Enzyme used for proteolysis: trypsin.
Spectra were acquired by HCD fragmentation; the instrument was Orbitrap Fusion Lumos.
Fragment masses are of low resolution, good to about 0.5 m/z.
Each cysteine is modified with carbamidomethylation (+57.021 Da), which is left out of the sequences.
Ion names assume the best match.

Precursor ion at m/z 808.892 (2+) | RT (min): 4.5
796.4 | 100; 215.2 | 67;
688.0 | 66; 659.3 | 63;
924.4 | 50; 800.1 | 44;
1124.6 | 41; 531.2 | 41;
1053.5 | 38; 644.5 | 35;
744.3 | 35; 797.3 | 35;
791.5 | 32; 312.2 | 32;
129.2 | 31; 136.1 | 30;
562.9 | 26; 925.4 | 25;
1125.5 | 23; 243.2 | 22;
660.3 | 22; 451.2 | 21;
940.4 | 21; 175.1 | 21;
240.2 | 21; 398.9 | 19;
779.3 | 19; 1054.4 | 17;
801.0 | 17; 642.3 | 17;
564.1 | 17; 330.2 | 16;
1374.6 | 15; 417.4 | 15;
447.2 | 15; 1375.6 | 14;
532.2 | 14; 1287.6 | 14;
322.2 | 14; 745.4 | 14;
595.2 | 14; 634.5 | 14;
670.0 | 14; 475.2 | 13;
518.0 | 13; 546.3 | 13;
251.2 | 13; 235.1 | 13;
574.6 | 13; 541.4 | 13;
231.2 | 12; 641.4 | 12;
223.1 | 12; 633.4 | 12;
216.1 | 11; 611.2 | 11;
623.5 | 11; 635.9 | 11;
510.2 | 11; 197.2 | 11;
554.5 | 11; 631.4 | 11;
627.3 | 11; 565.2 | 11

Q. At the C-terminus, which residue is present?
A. Arginine, R.

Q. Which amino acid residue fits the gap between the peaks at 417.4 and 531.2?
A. The separation is 113.8, consistent with asparagine (N) at residue mass 114.0.

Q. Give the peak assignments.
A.
Y immonium 136.1
y1 175.1
a2 215.2
b2 243.2
b3-H2O 312.2
b3 330.2
y6 2+ 398.9
y3 417.4
b4-H2O 475.2
y4 531.2
y4 isotope 532.2
b5-H2O 546.3
y9 2+ 562.9
y5-H2O 641.4
y5-NH3 642.3
y10 2+ 644.5
y5 659.3
y5 isotope 660.3
y11 2+ 688.0
y12 2+ 744.3
y6 796.4
y6 isotope 797.3
precursor-H2O 2+ 800.1
y7 924.4
y7 isotope 925.4
b8-H2O 940.4
y8 1053.5
y8 isotope 1054.4
y9 1124.6
y9 isotope 1125.5
y10 1287.6
y11 1374.6
y11 isotope 1375.6

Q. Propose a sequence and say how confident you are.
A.
1) EISYAEKHQNQNR [very strong, 99%]

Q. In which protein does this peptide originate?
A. Protein YqjC (yqjC, P42616), residues 34 to 46.

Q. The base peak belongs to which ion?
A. m/z 796.4, ion y6, the last 6 residues (HQNQNR), charge 1+.

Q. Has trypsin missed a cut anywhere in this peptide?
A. 1, located after K7.